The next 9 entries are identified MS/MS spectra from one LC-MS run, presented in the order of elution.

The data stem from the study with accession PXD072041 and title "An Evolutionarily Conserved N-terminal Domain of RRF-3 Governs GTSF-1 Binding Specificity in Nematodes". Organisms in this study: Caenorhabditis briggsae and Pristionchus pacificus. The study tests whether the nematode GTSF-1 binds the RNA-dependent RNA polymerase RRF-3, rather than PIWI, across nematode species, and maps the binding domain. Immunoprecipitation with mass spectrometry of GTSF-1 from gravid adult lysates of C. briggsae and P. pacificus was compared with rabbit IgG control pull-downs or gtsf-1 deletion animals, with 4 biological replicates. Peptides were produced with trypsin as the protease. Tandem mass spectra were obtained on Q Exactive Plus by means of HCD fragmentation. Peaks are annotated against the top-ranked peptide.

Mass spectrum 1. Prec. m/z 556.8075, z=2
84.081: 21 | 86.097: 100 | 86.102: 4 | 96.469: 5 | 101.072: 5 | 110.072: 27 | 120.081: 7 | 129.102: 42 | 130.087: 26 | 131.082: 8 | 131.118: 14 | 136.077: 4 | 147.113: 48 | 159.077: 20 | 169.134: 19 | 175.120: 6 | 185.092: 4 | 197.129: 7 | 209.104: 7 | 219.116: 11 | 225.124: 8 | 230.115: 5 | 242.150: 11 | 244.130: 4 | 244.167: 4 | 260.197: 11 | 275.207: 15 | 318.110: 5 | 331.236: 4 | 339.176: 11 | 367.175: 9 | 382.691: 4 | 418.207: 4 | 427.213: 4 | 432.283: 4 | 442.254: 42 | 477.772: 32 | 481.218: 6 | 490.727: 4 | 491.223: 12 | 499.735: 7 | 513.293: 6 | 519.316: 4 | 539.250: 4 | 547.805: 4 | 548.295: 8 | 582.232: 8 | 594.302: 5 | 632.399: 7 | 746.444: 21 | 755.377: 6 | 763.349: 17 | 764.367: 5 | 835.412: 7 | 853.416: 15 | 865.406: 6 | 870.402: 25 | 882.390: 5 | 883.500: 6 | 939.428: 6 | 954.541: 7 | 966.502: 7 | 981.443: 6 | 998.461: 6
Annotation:
ion	m/z
imm(L/I)	86.097
y1+	147.113
y1-H2O+	129.102
y8++	442.254
y9++	477.772
imm(H)	110.072
y1-NH3+	130.087
y7+	746.444
imm(K-NH3)	84.081
b2+	159.077
b9+	853.416
y2+	260.197
a4+	339.176
b4+	367.175
a2+	131.082
precursor-NH3++	548.295
b9-H2O+	835.412
b10+	966.502
y9+	954.541
y6+	632.399
internal-AH	209.104
y10++	513.293
b5+	481.218
y8+	883.500
b8-H2O+	764.367
b6+	594.302
b3+	230.115
b9-H2O++	418.207
precursor-H2O++	547.805
y5+	519.316
y4+	432.283
b8-H2O++	382.691
b9++	427.213
y3+	331.236
Best hit: SAAHNLSTALK - 99%
Chemical formula: C47H81N15O16
Precursor mass error: +1.7 ppm
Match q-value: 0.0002
Protein: Uncharacterized protein (WBGene00118203, A0A2A6D0L3)
Neutral mass: 1111.600 Da

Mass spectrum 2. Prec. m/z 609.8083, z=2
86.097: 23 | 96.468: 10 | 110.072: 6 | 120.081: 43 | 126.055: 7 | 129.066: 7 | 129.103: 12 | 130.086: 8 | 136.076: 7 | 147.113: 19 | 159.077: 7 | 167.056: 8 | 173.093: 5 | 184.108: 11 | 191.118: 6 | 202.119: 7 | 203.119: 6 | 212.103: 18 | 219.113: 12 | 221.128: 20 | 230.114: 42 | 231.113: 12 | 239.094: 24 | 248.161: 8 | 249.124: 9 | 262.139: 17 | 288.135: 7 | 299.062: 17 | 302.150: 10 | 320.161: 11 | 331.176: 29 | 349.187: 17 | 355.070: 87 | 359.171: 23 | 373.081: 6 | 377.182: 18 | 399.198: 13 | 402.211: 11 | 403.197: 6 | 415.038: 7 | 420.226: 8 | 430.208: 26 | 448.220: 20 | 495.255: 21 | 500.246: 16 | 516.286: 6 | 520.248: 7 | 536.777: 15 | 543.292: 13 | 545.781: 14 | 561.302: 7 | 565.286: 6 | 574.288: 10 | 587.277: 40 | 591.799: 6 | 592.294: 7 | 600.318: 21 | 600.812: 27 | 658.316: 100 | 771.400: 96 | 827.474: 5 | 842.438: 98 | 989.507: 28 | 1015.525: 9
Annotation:
ion	m/z
y6+	658.316
y8+	842.438
y7+	771.400
imm(F)	120.081
b3+	230.114
y5+	587.277
y9+	989.507
b5-H2O+	430.208
b4-H2O+	359.171
imm(L/I)	86.097
y9++	495.255
internal-TF-CO	221.128
b5+	448.220
y1+	147.113
b4+	377.182
b3-H2O+	212.103
y2+	262.139
a4+	349.187
y4+	500.246
y10-H2O++	536.777
y10++	545.781
y3+	399.198
b6-H2O+	543.292
y1-H2O+	129.103
internal-TF-H2O	231.113
internal-FA	219.113
internal-TFA	320.161
internal-TFA-H2O	302.150
y11++	574.288
internal-TF	249.124
y1-NH3+	130.086
a5+	420.226
a3+	202.119
b2+	129.066
internal-GT	159.077
b6+	561.302
internal-FA-CO	191.118
y11-H2O++	565.286
imm(H)	110.072
Best hit: AGTFALASTHDK - 99%
Chemical formula: C53H83N15O18
Precursor mass error: -1.6 ppm
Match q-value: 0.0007
Protein: Uncharacterized protein (WBGene00104946, A0A8R1YFW3)
Neutral mass: 1217.602 Da

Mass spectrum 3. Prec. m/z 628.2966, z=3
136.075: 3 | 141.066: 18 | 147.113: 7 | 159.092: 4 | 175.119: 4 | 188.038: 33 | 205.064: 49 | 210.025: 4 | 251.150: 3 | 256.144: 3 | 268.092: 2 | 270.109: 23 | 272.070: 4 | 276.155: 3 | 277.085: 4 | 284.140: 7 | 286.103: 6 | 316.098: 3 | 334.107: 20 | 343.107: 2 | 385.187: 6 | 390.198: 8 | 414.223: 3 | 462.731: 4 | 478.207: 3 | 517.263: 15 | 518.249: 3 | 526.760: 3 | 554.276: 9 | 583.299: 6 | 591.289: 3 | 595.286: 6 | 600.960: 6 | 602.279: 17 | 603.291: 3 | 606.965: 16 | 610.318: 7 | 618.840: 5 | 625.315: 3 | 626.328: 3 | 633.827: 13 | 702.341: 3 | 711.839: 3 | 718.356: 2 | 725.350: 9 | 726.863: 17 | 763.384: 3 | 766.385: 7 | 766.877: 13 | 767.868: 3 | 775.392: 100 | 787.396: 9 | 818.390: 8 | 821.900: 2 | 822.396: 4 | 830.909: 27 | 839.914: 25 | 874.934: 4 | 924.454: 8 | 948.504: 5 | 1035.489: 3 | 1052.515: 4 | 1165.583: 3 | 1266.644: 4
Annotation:
ion	m/z
y13++	775.392
b2+	205.064
y14-H2O++	830.909
y14++	839.914
b3-CH4SO+	270.109
b3+	334.107
b2-CH4SO+	141.066
y12++	726.863
y5+	602.279
precursor-CH4SO+++	606.965
y13+++	517.263
y11++	633.827
y13-NH3++	766.877
y7+	787.396
y8+	924.454
y3+	390.198
y13-H2O++	766.385
internal-PW	284.140
y1+	147.113
internal-PWT	385.187
y10++	583.299
y8++	462.731
imm(W)	159.092
y9+	1052.515
y11+	1266.644
internal-M[+15.9949]E	277.085
y9++	526.760
y9-NH3++	518.249
internal-PWTLQH	763.384
y9-NH3+	1035.489
internal-PWTLQ	626.328
internal-PW-CO	256.144
y2+	276.155
y11-NH3++	625.315
b3-H2O+	316.098
y12-NH3++	718.356
Best hit: GM[+15.9949]EPWTLQHGKPDNEK - 99%
Chemical formula: C81H123N23O27S
Precursor mass error: +0.0 ppm
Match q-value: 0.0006
Protein: Electron transfer flavoprotein-ubiquinone oxidoreductase (WBGene00092507, A0A2A6CDD8)
Neutral mass: 1881.868 Da

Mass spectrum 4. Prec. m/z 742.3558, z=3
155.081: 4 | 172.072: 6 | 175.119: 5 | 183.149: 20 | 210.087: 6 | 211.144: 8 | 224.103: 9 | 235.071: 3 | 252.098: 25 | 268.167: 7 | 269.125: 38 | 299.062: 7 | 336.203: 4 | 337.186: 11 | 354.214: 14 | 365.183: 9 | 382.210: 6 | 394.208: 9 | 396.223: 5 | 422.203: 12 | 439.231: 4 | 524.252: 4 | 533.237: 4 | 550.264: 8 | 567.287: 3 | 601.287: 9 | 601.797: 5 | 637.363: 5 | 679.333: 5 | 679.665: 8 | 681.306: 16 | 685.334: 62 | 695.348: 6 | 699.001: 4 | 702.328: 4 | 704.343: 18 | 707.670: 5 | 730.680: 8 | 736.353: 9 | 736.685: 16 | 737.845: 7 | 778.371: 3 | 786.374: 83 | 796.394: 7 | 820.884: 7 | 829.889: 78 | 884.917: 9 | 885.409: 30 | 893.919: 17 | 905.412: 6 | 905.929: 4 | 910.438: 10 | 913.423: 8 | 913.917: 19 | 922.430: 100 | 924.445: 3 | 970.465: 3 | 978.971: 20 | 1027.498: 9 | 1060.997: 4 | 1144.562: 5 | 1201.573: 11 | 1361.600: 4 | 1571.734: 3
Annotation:
ion	m/z
y17++	922.430
y14++	786.374
y15++	829.889
y19+++	685.334
b3+	269.125
y16-NH3++	885.409
b3-NH3+	252.098
internal-PL-CO	183.149
y18++	978.971
y17-NH3++	913.917
y20+++	704.343
y16++	893.919
y12++	681.306
precursor-NH3+++	736.685
a4+	354.214
b5-NH3+	422.203
y11+	1201.573
y8+	910.438
b4-NH3+	365.183
precursor-H2O+++	736.353
y16-H2O++	884.917
y19++	1027.498
y11++	601.287
internal-PL	211.144
b6-NH3+	550.264
y17-H2O++	913.423
y7+	796.394
y15-H2O++	820.884
internal-GPL	268.167
y13++	737.845
b2+	172.072
b4+	382.210
y6+	695.348
y1+	175.119
internal-PLGQ	396.223
internal-GP	155.081
b5+	439.231
y12+	1361.600
y9++	524.252
b6+	567.287
y18-NH3++	970.465
y14+	1571.734
Best hit: NGPLGQSPLC[+57.0215]GPHNTGSVNYR - 99%
Chemical formula: C93H145N31O31S
Precursor mass error: +0.5 ppm
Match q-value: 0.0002
Protein: Peptidase (WBGene00116896, A0A2A6D0E2)
Neutral mass: 2224.046 Da

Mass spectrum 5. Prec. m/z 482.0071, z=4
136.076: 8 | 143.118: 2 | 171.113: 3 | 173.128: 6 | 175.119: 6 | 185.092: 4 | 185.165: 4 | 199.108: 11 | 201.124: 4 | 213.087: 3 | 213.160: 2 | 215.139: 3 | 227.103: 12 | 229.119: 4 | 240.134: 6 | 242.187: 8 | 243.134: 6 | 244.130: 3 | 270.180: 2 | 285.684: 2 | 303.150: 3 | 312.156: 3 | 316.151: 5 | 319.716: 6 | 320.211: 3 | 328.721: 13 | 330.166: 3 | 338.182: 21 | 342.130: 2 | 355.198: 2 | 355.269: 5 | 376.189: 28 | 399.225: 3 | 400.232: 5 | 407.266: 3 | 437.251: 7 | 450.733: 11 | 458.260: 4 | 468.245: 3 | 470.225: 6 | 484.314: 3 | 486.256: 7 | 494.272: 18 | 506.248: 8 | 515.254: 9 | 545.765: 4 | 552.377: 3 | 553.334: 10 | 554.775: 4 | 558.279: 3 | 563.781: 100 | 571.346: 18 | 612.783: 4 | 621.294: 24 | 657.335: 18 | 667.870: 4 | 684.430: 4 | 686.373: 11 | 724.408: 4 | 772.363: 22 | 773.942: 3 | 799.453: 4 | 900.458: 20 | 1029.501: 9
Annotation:
ion	m/z
y9++	563.781
y9+++	376.189
y10++	621.294
y6+	772.363
y2+	338.182
y7+	900.458
y5+	657.335
b5+	571.346
y4+	494.272
internal-PE	227.103
y7++	450.733
internal-PE-CO	199.108
b5-H2O+	553.334
y8+	1029.501
y8++	515.254
b2+	242.187
imm(Y)	136.076
y8-H2O++	506.248
y3+	437.251
internal-SI-CO	173.128
y1+	175.119
internal-IE	243.134
internal-DPEK	470.225
internal-SID	316.151
b3+	355.269
b7++	400.232
b7+	799.453
internal-KIES	458.260
internal-DP-CO	185.092
internal-SI	201.124
y9-H2O++	554.775
internal-ID	229.119
y10-NH3++	612.783
b6+	684.430
internal-IES	330.166
internal-IES-H2O	312.156
b4+	484.314
internal-IE-CO	215.139
internal-KD	244.130
internal-DP	213.087
internal-DPE	342.130
internal-PEK	355.198
Best hit: LKIESIDPEKDYGVYR - 99%
Chemical formula: C87H137N21O28
Precursor mass error: +2.6 ppm
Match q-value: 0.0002
Protein: Basement membrane-specific heparan sulfate proteoglycan core protein (WBGene00099475, A0A8R1YA67)
Neutral mass: 1923.999 Da

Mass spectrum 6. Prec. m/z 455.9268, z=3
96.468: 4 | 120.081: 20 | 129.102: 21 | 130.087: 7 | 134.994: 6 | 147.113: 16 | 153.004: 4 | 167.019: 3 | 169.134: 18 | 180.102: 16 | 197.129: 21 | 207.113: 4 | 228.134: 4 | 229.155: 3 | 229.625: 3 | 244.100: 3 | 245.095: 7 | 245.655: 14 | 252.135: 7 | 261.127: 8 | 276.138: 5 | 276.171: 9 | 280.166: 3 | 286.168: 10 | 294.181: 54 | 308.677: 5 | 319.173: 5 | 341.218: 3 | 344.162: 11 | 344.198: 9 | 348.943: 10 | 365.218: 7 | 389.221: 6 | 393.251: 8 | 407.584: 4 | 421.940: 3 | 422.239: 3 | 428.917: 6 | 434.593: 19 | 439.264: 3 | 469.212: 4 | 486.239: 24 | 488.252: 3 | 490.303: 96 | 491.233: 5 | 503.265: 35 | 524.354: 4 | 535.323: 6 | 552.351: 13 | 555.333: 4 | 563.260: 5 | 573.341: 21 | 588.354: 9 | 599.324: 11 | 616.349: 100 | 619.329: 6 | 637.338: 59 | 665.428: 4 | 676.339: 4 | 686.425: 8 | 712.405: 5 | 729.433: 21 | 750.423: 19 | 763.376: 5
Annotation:
ion	m/z
b5+	616.349
y4+	490.303
y5+	637.338
y2+	294.181
b4+	503.265
b4-NH3+	486.239
b6+	729.433
y5-CH4SO+	573.341
y3++	197.129
y1-H2O+	129.102
imm(F)	120.081
y6+	750.423
precursor-CH4SO+++	434.593
y1+	147.113
y4++	245.655
b5-CH4SO+	552.351
b5-NH3+	599.324
internal-M[+15.9949]PV	344.162
a5+	588.354
internal-PVF	344.198
y2-H2O+	276.171
y6-CH4SO+	686.425
y3+	393.251
internal-M[+15.9949]I	261.127
b6++	365.218
b4++	252.135
internal-M[+15.9949]P	245.095
y1-NH3+	130.087
b3+	389.221
b2+	276.138
y5++	319.173
b6-NH3+	712.405
internal-M[+15.9949]PVF	491.233
b5++	308.677
internal-IN	228.134
b4-CH4SO+	439.264
internal-M[+15.9949]INI	488.252
internal-INI	341.218
Best hit: KM[+15.9949]INILM[+15.9949]PVFK - 99%
Chemical formula: C63H108N14O15S2
Precursor mass error: +1.9 ppm
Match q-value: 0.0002
Neutral mass: 1364.759 Da

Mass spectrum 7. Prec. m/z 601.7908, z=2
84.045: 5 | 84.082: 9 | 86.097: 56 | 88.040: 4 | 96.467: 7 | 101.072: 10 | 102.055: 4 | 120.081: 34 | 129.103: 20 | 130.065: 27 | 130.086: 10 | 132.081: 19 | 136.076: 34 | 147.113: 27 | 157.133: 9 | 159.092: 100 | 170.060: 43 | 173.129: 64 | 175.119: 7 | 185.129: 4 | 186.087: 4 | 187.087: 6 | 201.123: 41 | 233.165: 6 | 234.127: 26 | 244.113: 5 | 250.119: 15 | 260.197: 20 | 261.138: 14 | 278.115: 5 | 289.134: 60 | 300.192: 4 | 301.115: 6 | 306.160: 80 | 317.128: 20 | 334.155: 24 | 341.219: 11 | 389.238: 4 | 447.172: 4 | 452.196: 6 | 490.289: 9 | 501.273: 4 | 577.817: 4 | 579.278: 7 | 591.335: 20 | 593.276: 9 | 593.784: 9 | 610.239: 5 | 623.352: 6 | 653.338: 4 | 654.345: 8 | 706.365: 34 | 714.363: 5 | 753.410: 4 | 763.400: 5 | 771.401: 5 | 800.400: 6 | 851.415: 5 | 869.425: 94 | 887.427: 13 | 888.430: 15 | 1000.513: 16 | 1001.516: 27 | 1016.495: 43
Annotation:
ion	m/z
imm(W)	159.092
y7+	869.425
a2+	306.160
imm(L/I)	86.097
y8+	1016.495
imm(Y)	136.076
y6+	706.365
imm(F)	120.081
y1+	147.113
b2+	334.155
y2+	260.197
y1-H2O+	129.103
y5+	591.335
y1-NH3+	130.086
y4+	490.289
imm(K-NH3)	84.082
precursor-NH3++	593.276
y7-H2O+	851.415
imm(E-H2O)	84.045
y3+	389.238
internal-DTTE	447.172
imm(D)	88.040
imm(E)	102.055
Best hit: WFYDTTEIK - 99%
Chemical formula: C58H79N11O17
Precursor mass error: +1.3 ppm
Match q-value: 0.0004
Protein: Cysteine-rich protein 1 (WBGene00109159, A0A2A6BJR6)
Neutral mass: 1201.567 Da

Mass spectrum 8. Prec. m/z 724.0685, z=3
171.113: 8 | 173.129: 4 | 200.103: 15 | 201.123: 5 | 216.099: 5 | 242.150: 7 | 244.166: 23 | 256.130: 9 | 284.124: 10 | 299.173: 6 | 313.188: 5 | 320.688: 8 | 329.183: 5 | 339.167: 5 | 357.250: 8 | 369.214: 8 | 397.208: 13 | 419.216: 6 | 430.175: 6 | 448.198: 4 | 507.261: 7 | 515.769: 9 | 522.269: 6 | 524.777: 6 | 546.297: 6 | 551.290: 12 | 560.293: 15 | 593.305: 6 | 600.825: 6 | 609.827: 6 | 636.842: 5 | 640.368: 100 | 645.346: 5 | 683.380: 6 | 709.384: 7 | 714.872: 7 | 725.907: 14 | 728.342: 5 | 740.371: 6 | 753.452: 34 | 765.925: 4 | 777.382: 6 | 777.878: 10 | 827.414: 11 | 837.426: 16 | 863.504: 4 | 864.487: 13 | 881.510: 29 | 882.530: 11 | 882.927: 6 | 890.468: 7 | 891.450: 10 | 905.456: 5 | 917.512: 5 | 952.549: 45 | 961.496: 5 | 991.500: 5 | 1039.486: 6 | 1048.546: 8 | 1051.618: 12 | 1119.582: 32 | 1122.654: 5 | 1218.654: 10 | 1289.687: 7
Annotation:
ion	m/z
y6+	640.368
y9+	952.549
y7+	753.452
b11+	1119.582
y8+	881.510
y2+	244.166
b11++	560.293
internal-AQ	200.103
internal-LPAD	397.208
y8-NH3+	864.487
y10+	1051.618
b11-H2O++	551.290
b12+	1218.654
internal-PAD	284.124
b10-H2O++	515.769
y3+	357.250
b10+	1048.546
y6++	320.688
internal-AV	171.113
b8+	890.468
b13+	1289.687
b14++	709.384
internal-QL	242.150
b10++	524.777
b12++	609.827
b12-H2O++	600.825
internal-VAQ	299.173
b13++	645.346
y11+	1122.654
internal-AQL	313.188
internal-SAAV	329.183
internal-NT	216.099
y8-H2O+	863.504
b15++	765.925
Best hit: LKGQNTTFSAAVAQLPADLPK - 90%
Chemical formula: C97H160N26O30
Precursor mass error: +2.0 ppm
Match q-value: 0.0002
Protein: Diacylglycerol O-acyltransferase 1 (WBGene00118769, A0A2A6CGI2)
Neutral mass: 2169.184 Da

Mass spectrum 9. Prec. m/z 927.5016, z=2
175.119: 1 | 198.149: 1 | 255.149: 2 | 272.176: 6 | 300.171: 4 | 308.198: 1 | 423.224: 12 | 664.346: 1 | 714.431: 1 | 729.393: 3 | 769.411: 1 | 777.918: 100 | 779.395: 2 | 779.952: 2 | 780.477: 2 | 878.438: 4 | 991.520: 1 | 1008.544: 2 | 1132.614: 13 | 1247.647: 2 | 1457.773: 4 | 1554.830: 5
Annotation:
ion	m/z
y13++	777.918
y9+	1132.614
internal-PPLD	423.224
a2+	272.176
y13+	1554.830
b2+	300.171
y12+	1457.773
y12++	729.393
y10+	1247.647
internal-LPP	308.198
y1+	175.119
y13-NH3++	769.411
Best hit: WLPPLDPQNLITQYR - 90%
Chemical formula: C87H132N22O23
Precursor mass error: +2.7 ppm
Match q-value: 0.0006
Protein: Fibronectin type-III domain-containing protein (WBGene00107389, A0A8R1UDF7)
Neutral mass: 1852.989 Da